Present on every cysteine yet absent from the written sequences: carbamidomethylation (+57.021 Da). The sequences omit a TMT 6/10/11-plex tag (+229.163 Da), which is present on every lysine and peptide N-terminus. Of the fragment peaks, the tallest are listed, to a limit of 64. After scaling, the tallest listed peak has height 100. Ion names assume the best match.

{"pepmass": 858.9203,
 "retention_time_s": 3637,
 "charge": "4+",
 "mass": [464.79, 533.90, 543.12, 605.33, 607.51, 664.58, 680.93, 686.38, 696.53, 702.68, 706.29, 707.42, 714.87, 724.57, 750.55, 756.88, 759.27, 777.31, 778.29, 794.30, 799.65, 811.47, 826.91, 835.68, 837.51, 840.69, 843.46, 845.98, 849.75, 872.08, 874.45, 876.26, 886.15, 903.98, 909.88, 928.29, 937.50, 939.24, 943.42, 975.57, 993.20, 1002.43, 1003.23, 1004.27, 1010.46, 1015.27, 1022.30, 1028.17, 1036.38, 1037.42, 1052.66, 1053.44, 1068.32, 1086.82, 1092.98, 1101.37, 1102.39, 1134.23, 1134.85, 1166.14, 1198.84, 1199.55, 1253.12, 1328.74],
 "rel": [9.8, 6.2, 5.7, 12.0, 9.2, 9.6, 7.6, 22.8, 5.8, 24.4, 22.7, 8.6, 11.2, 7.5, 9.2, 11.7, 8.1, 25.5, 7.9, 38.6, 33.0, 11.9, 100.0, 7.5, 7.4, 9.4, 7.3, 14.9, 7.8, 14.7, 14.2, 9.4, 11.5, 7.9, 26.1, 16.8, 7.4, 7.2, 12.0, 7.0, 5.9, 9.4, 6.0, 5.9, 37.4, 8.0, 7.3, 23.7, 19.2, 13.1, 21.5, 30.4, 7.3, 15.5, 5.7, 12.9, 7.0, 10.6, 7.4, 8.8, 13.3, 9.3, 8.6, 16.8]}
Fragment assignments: y6 at 605.33, b5 at 686.38, y7 at 706.29, y7 iso1 at 707.42, y8-H2O at 759.27, y8 at 777.31, y8 iso1 at 778.29, b6 at 799.65, y13^2+ at 843.46, b14^2+ at 845.98, y14^2+ at 872.08, b15^2+ at 874.45, y9 at 876.26, b7 at 928.29, y10 at 1036.38, y10 iso1 at 1037.42, b16^2+ at 1053.44, y18^2+ at 1101.37, b17^2+ at 1134.85, y19^2+ at 1166.14, b18^2+ at 1199.55, y21^2+ at 1253.12, b20^2+ or y12 at 1328.74
Peptide: SGALQIESSEESDQGKYECVATNSAGTR
Assignment confidence: confident
Mods: only the fixed ones
Molecular formula: C135[13C]8H232N38[15N]2O55S
Monoisotopic mass: 3431.6517 Da
Precursor error: +0.1 ppm
Matched intensity: 38%
Cleavages seen: 14 of 27
From protein: Receptor-type tyrosine-protein phosphatase F (PTPRF, P10586)
Taxon: Homo sapiens
Stretches of unproven order: S1-Q5, E11-Q14, N23-R28

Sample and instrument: The sample comes from Homo sapiens. Sample details: run type: fraction series; material: hiPSC-derived pancreatic endocrine cells and adult pancreatic islets (mixed in TMT pool); extract: basic pH reversed-phase peptide fraction. Cleavage enzyme: trypsin. MS/MS on Orbitrap Fusion, fragmentation by CID. Fragment tolerance: 0.5 m/z.